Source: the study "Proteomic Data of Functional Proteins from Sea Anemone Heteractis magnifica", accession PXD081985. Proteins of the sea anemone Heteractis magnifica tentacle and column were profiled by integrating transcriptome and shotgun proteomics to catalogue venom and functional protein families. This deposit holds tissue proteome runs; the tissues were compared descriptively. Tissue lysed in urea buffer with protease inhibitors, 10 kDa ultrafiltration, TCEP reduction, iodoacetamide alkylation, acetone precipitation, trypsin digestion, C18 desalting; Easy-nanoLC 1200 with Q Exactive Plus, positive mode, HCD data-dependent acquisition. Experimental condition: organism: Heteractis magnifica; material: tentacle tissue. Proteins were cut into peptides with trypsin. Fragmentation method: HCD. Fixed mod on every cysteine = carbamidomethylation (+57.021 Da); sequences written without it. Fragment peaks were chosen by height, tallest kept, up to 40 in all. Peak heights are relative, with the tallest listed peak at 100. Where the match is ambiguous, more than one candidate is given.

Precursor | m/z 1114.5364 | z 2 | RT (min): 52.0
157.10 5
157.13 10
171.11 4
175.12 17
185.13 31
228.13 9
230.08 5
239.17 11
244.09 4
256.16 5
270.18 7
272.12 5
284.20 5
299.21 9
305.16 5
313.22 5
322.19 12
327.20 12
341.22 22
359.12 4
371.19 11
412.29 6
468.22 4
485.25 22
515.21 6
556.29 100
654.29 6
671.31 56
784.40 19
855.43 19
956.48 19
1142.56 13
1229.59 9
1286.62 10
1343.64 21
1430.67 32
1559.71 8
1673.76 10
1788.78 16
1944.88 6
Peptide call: IAVGVDNESGGSWTALN(deam)AYFR
Probability: 99%
Mods: deamidation on N17
Elemental formula: C99H146N26O33
Theoretical neutral mass: 2227.0546 Da
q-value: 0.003
Measured neutral mass: 2227.058 Da
Residues whose order the peaks leave open: I1-A2
Fragment annotation:
157.10 → internal VG
157.13 → a2
171.11 → internal AV
175.12 → y1
185.13 → b2
228.13 → internal AVG
230.08 → internal DN
244.09 → internal NE
256.16 → internal VGV
272.12 → internal GVD
284.20 → b3
305.16 → y2-NH3
313.22 → a4
322.19 → y2
327.20 → internal AVGV
341.22 → b4
359.12 → internal DNE
371.19 → internal VGVD
485.25 → y3
556.29 → y4
654.29 → y5-NH3
671.31 → y5
784.40 → y6
855.43 → y7
956.48 → y8
1142.56 → y9
1229.59 → y10
1286.62 → y11
1343.64 → y12
1430.67 → y13
1559.71 → y14
1673.76 → y15
1788.78 → y16
1944.88 → y18